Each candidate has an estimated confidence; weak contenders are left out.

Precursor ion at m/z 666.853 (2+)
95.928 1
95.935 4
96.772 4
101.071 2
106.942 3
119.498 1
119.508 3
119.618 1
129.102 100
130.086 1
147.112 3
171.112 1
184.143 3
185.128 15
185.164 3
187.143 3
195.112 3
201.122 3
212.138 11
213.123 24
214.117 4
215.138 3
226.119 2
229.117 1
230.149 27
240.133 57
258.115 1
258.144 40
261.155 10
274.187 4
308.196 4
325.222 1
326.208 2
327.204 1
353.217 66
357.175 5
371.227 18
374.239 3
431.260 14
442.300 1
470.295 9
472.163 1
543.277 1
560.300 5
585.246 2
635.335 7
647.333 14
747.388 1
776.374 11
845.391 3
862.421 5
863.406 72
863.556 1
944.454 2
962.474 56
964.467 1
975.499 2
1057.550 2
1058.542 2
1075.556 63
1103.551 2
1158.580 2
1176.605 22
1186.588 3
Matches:
1. [Carbamidomethyl]-VTLVSESEGLNK: 70%
Measured neutral mass: 1331.691 Da
Annotation:
a1+ 129.10
y8+ 863.41
b3-H2O+ 353.22
y10+ 1075.56
b2-H2O+ 240.13
y9+ 962.47
b2+ 258.14
a2+ 230.15
y11+ 1176.61
b3+ 371.23
y4+ 431.26
y6+ 647.33
y7+ 776.37
y2+ 261.16
b4+ 470.30
y5+ 560.30
y8-H2O+ 845.39
internal-TL-CO 187.14
internal-TL 215.14
b11+ 1186.59
y3+ 374.24
y1+ 147.11
y10-H2O+ 1057.55
y1-NH3+ 130.09
a4+ 442.30
internal-GL 171.11
y5-NH3+ 543.28

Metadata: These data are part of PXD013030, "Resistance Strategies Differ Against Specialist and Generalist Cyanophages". The sample: organism: Synechococcus; treatment: cyanophage infection. Protease: trypsin. Setup: Q Exactive, HCD.